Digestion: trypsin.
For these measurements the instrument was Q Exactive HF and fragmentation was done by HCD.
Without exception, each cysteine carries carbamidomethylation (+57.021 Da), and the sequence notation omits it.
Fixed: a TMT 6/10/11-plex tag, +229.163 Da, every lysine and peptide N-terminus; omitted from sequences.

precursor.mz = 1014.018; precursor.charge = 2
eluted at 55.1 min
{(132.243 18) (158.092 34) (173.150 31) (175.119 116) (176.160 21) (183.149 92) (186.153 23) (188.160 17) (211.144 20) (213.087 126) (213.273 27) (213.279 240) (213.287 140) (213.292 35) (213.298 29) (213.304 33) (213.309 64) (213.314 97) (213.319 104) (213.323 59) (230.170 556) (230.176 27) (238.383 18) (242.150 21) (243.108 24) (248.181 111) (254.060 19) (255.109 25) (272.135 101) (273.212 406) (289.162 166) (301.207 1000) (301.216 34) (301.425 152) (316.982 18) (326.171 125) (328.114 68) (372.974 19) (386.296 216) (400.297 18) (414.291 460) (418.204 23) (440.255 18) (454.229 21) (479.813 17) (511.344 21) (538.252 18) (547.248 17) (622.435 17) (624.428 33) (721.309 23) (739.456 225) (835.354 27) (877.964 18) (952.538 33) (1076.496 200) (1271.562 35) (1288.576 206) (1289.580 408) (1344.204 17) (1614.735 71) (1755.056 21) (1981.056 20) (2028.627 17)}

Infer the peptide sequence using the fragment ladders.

With a charge of 2+, the precursor at m/z 1014.018 amounts to 2026.021 Da as a neutral molecule.

With water plus a proton (19.018) as the starting point, the y ladder from the C-terminus reads:
y1 175.119: +156.101 = R
y2 289.162: +114.043 = N
y3 418.204: +129.042 = E
y4 547.248: +129.044 = E
y6 721.309: +174.061 = maybe S + S
y7 835.354: +114.045 = N
y9 1076.496: +241.142 = a mass that would fit L/I + Q
y11 1288.576: +212.080 = a mass that would fit D + P
Subtract the last y ion from the whole peptide (MH+): 738.45 = an unassigned stretch

For the b series, read from the N-terminus and start from a proton (1.007):
b1 301.207: +300.200 = A with the terminal +229.16
b2 414.291: +113.084 = L/I
b3 511.344: +97.053 = P
b4 624.428: +113.084 = L/I
b5 739.456: +115.028 = D

That gives ALPLD<gap 212.080><gap 241.142>N<gap 174.061>EENR; these steps do not settle the rest. Read L as L or I.

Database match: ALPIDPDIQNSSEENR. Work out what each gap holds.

Gap 212.080 -> PD (212.080)
Gap 241.142 -> IQ (241.143)
Gap 174.061 -> SS (174.064)
Calculated mass 2026.017 Da; observed 2026.021 Da.

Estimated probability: 99%
Assigned peaks: y1-NH3 at 158.09, y1 at 175.12, int(LP-CO) at 183.15, int(LP) at 211.14, int(DP) at 213.09, whole tag at 230.17, int(IQ) at 242.15, int(QN) at 243.11, y2-NH3 at 272.14, a1 at 273.21, y2 at 289.16, b1 at 301.21, int(PID) at 326.17, int(DPD) at 328.11, a2 at 386.30, b2 at 414.29, y3 at 418.20, int(PDIQ) at 454.23, b3 at 511.34, int(PIDPD) at 538.25, y4 at 547.25, b4 at 624.43, y6 at 721.31, b5 at 739.46, y7 at 835.35, y9 at 1076.50, y11 at 1288.58